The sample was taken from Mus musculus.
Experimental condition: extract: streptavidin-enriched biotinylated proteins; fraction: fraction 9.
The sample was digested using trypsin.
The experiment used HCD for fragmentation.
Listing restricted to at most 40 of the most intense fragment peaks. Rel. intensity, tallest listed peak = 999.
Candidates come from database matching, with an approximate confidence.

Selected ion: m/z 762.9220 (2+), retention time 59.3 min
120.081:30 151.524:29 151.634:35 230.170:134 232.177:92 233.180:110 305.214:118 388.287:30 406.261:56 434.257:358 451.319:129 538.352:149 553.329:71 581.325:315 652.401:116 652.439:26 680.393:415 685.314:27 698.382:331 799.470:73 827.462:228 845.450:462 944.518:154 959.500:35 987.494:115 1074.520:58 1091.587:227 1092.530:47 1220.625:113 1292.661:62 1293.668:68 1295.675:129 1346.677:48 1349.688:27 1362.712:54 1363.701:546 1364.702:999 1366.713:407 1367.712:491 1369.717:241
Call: [TMTpro]-EFVFC[Carbamidomethyl]SK[TMTpro] 99%
PTMs: a TMTpro tag on the N-terminus, carbamidomethylation on C5 and a TMTpro tag on K7; Elemental formula: C58[13C]14H111N11[15N]4O18S; Theoretical neutral mass: 1523.8303 Da; Bonds covered: 6 of 6; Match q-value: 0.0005; Protein: Large ribosomal subunit protein bL35m (Mrpl35, Q9CQL6); Measured neutral mass: 1523.829 Da; Residues whose order the peaks leave open: none
Marked peaks:
F immonium	120.08
whole tag	305.21
a(1)	406.26
b(1)	434.26
y(1)	451.32
y(2)	538.35
a(2)	553.33
b(2)	581.33
a(3)	652.40
b(3)	680.39
y(3)	698.38
a(4)	799.47
b(4)	827.46
y(4)	845.45
y(5)	944.52
a(5)	959.50
b(5)	987.49
b(6)	1074.52
y(6)	1091.59